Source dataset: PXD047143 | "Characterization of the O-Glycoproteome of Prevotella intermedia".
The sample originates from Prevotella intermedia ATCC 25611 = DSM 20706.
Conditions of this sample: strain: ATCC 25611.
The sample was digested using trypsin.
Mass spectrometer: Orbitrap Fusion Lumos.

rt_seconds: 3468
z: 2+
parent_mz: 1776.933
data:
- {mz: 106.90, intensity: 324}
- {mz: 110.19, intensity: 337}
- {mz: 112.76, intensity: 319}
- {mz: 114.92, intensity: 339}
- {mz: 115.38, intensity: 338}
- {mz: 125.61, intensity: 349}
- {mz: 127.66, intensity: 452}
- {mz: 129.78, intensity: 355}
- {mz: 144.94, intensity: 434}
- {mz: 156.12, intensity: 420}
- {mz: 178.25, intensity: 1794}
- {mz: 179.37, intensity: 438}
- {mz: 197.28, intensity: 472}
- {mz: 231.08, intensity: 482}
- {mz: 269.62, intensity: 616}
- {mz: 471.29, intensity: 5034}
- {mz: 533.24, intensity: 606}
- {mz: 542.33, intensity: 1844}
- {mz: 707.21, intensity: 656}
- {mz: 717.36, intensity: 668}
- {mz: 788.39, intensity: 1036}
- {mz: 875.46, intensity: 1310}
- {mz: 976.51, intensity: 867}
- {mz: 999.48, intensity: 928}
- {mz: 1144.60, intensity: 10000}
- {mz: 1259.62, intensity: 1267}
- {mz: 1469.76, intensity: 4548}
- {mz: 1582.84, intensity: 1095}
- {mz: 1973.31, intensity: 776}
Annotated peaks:
471.29,y5
542.33,y6 +A
875.46,y9 +GEF
976.51,y10 +T
1144.60,y12 +PA
1259.62,y13 +D
1469.76,y15 +PI
1582.84,y16 +L
717.36,b7
788.39,b8 +A
Peptide: AIGPYSQAIEANGLVITSGQLPIDPATGEFAPGGIK (confidence 0.90)
Mods: none | Explained intensity: 73% | Backbone bonds with an ion: 10 of 35